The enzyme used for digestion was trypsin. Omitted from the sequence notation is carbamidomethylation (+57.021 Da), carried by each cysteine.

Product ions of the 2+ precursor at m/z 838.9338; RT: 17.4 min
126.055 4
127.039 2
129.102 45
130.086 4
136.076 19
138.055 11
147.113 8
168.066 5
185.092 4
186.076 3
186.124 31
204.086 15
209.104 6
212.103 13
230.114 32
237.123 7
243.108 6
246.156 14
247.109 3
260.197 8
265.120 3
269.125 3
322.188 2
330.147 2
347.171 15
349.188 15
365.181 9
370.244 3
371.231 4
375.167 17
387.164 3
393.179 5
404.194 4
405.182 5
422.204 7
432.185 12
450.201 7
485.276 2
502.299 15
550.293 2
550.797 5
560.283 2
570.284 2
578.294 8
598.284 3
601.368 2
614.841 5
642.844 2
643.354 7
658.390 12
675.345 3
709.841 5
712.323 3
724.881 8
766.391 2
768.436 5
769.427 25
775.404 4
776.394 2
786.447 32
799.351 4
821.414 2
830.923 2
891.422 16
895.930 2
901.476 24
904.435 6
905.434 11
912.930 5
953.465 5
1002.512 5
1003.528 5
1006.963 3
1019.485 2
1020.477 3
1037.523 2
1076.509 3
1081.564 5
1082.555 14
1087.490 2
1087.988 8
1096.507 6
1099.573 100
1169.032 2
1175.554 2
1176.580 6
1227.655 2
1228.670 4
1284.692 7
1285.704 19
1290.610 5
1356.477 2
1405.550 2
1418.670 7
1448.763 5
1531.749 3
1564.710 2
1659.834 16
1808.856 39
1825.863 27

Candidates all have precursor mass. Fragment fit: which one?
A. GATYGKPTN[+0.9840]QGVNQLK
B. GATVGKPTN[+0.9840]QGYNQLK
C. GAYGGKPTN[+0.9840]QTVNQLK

Final answer: A, GATYGKPTN[+0.9840]QGVNQLK. Matched b and y ions: 20 for A, 5 for B and 6 for C.

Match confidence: 0.99
Peak annotations:
  129.102 y1-H2O
  130.086 y1-NH3
  136.076 imm Y
  147.113 y1
  186.124 int(GK)
  212.103 b3-H2O
  230.114 b3
  237.123 int(TY-CO)
  243.108 int(NQ)
  247.109 int(TY-H2O)
  260.197 y2
  265.120 int(TY)
  349.188 int(YGK)
  365.181 a4
  370.244 y3-H2O
  371.231 y3-NH3
  375.167 b4-H2O
  393.179 b4
  422.204 a5
  432.185 b5-H2O
  450.201 b5
  485.276 y4-NH3
  502.299 y4
  550.293 y10^2+
  560.283 b6-H2O
  578.294 b6
  598.284 int(PTN[+0.9840]QGV)
  601.368 y5
  642.844 y12^2+
  658.390 y6
  675.345 b7
  766.391 y14-NH3^2+
  769.427 y7-NH3
  776.394 b8
  786.447 y7
  891.422 b9
  901.476 y8
  1019.485 b10
  1076.509 b11
  1081.564 y10-H2O
  1082.555 y10-NH3
  1099.573 y10
  1284.692 y12